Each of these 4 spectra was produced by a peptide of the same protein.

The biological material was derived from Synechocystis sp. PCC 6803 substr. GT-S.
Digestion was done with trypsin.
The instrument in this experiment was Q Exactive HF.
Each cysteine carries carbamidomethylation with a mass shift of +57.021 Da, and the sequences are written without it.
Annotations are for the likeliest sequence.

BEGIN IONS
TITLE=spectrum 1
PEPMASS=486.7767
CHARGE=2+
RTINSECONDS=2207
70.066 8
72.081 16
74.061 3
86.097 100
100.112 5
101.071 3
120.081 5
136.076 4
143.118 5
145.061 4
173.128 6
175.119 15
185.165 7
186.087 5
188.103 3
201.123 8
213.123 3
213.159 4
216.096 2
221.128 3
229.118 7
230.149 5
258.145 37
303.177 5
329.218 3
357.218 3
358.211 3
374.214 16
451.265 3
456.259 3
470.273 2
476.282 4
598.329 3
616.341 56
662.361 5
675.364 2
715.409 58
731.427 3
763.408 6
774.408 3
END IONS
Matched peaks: 175.119 (y1+ +R) | 303.177 (y2+ +Q) | 374.214 (y3+ +A) | 616.341 (y5+ +EL) | 715.409 (y6+ +V) | 358.211 (y6++) | 145.061 (b2+ +SG) | 258.145 (b3+ +I) | 470.273 (y4-NH3+) | 598.329 (y5-H2O+) | 230.149 (a3+) | 185.165 (IV-CO internal) | 201.123 (VE-CO internal) | 213.159 (IV internal) | 229.118 (VE internal) | 72.081 (V immonium) | 86.097 (L/I immonium) | 101.071 (Q immonium)
Suggested sequence: SGIVELAQR
ID confidence: 0.99

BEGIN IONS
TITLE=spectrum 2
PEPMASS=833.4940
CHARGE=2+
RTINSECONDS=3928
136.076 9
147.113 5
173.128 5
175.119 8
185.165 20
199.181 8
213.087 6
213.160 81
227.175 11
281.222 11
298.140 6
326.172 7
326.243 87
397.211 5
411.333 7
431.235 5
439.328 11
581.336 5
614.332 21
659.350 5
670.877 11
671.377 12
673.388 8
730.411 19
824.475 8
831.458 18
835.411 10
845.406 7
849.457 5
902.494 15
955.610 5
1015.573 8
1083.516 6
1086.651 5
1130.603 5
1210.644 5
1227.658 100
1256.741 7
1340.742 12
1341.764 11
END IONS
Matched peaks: 147.113 (y1+ +K) | 673.388 (y6+) | 730.411 (y7+ +G) | 831.458 (y8+ +T) | 902.494 (y9+ +A) | 1015.573 (y10+ +L) | 1130.603 (y11+ +D) | 1227.658 (y12+ +P) | 614.332 (y12++) | 1340.742 (y13+ +L) | 670.877 (y13++) | 213.160 (b2+ +VL) | 326.243 (b3+ +I) | 439.328 (b4+ +L) | 185.165 (a2+) | 411.333 (a4+) | 199.181 (LI-CO internal) | 213.087 (PD internal) | 227.175 (LI internal) | 326.172 (LPD internal) | 671.377 (y13++ M+1)
Suggested sequence: VLILPDLATGPSQTIK
ID confidence: 0.99

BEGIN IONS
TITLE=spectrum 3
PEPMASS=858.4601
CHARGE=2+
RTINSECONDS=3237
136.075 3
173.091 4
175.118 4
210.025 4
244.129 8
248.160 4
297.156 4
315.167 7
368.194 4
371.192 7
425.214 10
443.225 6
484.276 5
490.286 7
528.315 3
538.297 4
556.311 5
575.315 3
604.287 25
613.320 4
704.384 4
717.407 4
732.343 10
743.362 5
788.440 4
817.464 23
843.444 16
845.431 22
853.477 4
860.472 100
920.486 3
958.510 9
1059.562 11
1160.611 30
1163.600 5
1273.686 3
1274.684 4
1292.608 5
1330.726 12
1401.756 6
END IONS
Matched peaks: 175.118 (y1+ +R) | 604.287 (y6+) | 732.343 (y7+ +Q) | 845.431 (y8+ +I) | 958.510 (y9+ +I) | 1059.562 (y10+ +T) | 1160.611 (y11+ +T) | 1273.686 (y12+ +I) | 1330.726 (y13+ +G) | 1401.756 (y14+ +A) | 173.091 (b2+ +TA) | 244.129 (b3+ +A) | 315.167 (b4+ +A) | 443.225 (b6+ +AG) | 556.311 (b7+ +I) | 297.156 (b4-H2O+) | 368.194 (b5-H2O+) | 425.214 (b6-H2O+) | 538.297 (b7-H2O+) | 853.477 (b10-H2O+) | 528.315 (a7+) | 1274.684 (y12+ M+1)
Suggested sequence: TAAAAGITTIIQPGGSMR
ID confidence: 0.99

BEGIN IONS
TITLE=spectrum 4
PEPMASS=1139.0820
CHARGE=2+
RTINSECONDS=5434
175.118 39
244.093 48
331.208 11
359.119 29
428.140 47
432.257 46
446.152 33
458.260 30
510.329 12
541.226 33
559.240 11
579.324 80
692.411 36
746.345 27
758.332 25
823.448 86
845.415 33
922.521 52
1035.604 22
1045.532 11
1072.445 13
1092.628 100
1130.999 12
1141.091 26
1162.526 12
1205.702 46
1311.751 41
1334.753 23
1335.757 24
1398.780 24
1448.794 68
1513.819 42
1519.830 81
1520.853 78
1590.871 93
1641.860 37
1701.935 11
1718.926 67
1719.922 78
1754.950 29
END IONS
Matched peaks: 175.118 (y1+ +R) | 331.208 (y3+ +GV) | 432.257 (y4+ +T) | 579.324 (y5+ +F) | 692.411 (y6+ +I) | 823.448 (y7+ +M) | 922.521 (y8+ +V) | 1035.604 (y9+ +L) | 1092.628 (y10+ +G) | 1205.702 (y11+ +L) | 1334.753 (y12+ +E) | 1448.794 (y13+ +N) | 1519.830 (y14+ +A) | 1590.871 (y15+ +A) | 1718.926 (y16+ +Q) | 244.093 (b2+ +DQ) | 359.119 (b3+ +D) | 446.152 (b4+ +S) | 559.240 (b5+ +I) | 758.332 (b7+ +QA) | 1072.445 (b10+ +ANE) | 428.140 (b4-H2O+) | 541.226 (b5-H2O+) | 1335.757 (y12+ M+1) | 1719.922 (y16+ M+1)
Suggested sequence: DQDSIQAANELGLVMIFTGVR
ID confidence: 0.99

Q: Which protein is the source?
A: Bifunctional purine biosynthesis protein PurH (purH, P74741).

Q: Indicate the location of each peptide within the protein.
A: SGIVELAQR (13-21), VLILPDLATGPSQTIK (350-365), TAAAAGITTIIQPGGSMR (469-486), DQDSIQAANELGLVMIFTGVR (487-507).

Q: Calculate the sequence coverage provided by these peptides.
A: Covered residues: 64/511 (13%).